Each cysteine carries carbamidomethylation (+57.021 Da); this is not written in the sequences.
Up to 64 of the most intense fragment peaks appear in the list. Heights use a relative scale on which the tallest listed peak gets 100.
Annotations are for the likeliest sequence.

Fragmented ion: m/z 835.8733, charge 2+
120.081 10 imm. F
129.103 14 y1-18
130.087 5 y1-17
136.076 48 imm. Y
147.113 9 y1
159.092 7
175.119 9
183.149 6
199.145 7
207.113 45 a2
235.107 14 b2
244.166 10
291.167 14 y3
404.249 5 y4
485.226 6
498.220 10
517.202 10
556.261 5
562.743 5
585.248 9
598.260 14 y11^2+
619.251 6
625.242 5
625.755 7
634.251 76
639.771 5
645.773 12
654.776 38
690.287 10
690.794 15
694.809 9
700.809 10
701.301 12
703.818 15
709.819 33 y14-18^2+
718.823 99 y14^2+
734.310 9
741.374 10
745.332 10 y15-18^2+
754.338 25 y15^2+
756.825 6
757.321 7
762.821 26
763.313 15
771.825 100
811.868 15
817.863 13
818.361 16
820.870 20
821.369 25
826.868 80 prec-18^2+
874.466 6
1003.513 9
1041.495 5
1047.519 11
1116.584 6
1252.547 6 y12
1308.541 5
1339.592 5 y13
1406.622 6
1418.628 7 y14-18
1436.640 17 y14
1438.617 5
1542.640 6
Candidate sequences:
#1 YAPSGFYIASGDISGK + a calcium ion in place of two protons (+37.947 Da) (site open)	90%
Species: Mus musculus; Observed mass: 1669.732 Da

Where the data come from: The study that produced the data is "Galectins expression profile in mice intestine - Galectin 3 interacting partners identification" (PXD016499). Organism: Mus musculus. Recorded for this sample: strain: C57BL/6; material: jejunum enterocytes. The digest was prepared with trypsin. Fragmentation mode: HCD.